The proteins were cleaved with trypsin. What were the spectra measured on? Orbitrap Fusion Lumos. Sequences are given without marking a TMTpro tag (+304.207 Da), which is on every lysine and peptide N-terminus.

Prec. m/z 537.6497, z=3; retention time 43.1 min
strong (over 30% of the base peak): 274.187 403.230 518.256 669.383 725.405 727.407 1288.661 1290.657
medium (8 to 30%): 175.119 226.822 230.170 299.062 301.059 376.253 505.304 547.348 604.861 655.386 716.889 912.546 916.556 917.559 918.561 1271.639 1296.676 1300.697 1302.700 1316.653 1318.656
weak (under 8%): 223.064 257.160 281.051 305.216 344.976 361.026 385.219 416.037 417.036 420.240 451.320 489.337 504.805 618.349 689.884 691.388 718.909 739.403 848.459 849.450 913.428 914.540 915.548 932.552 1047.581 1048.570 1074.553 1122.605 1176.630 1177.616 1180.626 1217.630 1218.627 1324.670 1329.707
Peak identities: {"y1": 175.119, "y2": 274.187, "y3": 403.230, "y4": 518.256, "y7": 1122.605, "y8++": 618.349, "b1": 376.253, "b2": 489.337, "b5++": 547.348, "b6++": 604.861, "b7++": 669.383, "b8++": 718.909, "y2-NH3": 257.160, "y3-H2O": 385.219, "y6-H2O": 1047.581, "y6-NH3": 1048.570, "whole tag": 305.216}
Proposed sequence: ALGKDDEVR, 99%
Mods: only the fixed ones
Precursor mass error: -0.7 ppm
Bond coverage: 6 of 8
Precursor neutral mass: 1609.927 Da